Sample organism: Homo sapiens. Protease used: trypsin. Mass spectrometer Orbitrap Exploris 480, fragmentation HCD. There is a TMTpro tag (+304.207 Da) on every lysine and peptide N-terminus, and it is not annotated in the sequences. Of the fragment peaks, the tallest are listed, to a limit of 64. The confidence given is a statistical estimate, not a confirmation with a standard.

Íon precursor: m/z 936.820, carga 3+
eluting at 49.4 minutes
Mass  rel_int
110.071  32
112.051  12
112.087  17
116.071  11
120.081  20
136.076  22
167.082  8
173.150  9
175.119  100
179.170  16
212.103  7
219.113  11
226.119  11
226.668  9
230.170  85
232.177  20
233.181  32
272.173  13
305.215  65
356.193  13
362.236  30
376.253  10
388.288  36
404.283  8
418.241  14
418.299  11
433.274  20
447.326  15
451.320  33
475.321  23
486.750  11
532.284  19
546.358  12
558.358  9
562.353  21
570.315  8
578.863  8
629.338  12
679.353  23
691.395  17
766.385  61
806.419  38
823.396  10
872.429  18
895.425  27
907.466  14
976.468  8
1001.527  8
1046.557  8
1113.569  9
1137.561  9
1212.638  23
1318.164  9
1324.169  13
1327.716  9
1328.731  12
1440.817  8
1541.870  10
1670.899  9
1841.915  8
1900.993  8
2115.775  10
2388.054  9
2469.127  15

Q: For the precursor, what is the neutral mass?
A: It comes to 2807.438 Da, via (m/z − 1.00728) × 3.

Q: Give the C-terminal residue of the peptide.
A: Arginine, written R.

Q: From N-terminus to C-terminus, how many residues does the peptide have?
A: The peptide is 20 residues long.

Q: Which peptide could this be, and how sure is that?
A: {"GLSEDTTEETLKESFDGSVR": "99%"}

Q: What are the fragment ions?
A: y1 at 175.119, y4 at 418.241, b1 at 362.236, b2 at 475.321, b3 at 562.353, b4 at 691.395, b5 at 806.419, b6 at 907.466, b8 at 1137.561, a2 at 447.326, Imm-R-NH3 at 112.087, Imm-F at 120.081, cleaved tag at 305.215

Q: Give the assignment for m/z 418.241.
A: That peak, m/z 418.241, is y4: the last 4 residues (GSVR), charge 1+.

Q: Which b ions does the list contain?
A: b1, b2, b3, b4, b5, b6 and b8.

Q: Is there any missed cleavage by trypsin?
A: The chain stayed uncut after K12, which makes 1.